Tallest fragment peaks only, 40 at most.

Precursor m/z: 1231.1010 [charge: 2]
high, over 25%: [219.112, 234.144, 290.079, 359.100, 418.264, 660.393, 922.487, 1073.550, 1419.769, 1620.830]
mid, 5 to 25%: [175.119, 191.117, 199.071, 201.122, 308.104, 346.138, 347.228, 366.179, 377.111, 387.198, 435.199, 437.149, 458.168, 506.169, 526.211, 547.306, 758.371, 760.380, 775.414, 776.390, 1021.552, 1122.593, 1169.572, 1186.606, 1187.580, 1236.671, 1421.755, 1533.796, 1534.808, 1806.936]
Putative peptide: AFFC[Carbamidomethyl]ESVSNPSLTVFDLEAISK 0.99
Modifications: carbamidomethylation on C4
Formula: C111H169N25O36S
Calculated mass: 2460.1883 Da
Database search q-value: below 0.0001
Source protein: O-acetylhomoserine (PHATRDRAFT_50964, B7G117)
Species: Phaeodactylum tricornutum
Measured neutral mass: 2460.187 Da
Explained peaks: 191.117 -> a2, 201.122 -> internal-SL, 219.112 -> b2, 234.144 -> y2, 290.079 -> internal-C[Carbamidomethyl]E, 308.104 -> internal-FC[Carbamidomethyl], 347.228 -> y3, 359.100 -> internal-C[Carbamidomethyl]ES-18, 366.179 -> b3, 377.111 -> internal-C[Carbamidomethyl]ES, 418.264 -> y4, 437.149 -> internal-FC[Carbamidomethyl]E, 526.211 -> b4, 547.306 -> y5, 660.393 -> y6, 775.414 -> y7, 922.487 -> y8, 1021.552 -> y9, 1122.593 -> y10, 1419.769 -> y13, 1533.796 -> y14, 1534.808 -> y14 M+1, 1620.830 -> y15, 1806.936 -> y17

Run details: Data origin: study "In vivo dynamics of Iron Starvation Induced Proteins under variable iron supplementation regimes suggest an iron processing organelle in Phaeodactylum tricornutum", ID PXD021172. Sample from Phaeodactylum tricornutum. Sample details: material: cells. The digestion used trypsin. Run on Q Exactive Plus.